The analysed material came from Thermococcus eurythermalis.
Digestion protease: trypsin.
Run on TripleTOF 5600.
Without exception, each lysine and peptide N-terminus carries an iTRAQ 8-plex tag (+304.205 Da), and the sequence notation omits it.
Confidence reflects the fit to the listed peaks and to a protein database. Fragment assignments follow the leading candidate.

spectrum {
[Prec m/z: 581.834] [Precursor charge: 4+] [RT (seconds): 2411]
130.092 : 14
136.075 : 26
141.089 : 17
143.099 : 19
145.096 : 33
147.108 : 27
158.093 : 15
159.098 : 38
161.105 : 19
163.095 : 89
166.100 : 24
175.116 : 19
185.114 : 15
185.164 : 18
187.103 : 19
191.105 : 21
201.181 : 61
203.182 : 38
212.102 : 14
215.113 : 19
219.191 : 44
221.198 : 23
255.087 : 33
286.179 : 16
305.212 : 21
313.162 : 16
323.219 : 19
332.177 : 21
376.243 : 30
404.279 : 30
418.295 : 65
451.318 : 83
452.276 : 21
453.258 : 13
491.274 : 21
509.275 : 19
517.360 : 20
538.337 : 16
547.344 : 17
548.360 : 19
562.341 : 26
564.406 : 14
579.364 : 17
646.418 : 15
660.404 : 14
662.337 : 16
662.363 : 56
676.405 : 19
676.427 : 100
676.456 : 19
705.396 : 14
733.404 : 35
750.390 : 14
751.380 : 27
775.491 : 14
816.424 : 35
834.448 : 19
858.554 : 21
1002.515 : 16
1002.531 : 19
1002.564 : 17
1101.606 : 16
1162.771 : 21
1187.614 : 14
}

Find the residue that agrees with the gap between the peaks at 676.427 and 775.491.
The gap amounts to 99.064; the matching residue is valine (V) at residue mass 99.068.

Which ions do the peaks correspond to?
cleaved tag 305.212
b1 418.295
y1 451.318
y5-NH3(2+) 453.258
b2 547.344
y2-NH3 562.341
b3 662.363
y3 676.427
b4 733.404
y4 775.491
b5 834.448
b7-H2O 1002.531
b8-H2O 1101.606

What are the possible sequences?
1. LEDATVSVVLAM(+15.99)VPQK - confident

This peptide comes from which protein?
Multidrug RND transporter (TEU_02095, A0A097QRX3), residues 346 to 361.

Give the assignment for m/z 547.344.
The identity of the m/z 547.344 peak is b2: the first 2 residues (LE), charge 1+.

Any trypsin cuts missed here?
No site was missed.

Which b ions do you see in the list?
b1, b2, b3, b4 and b5.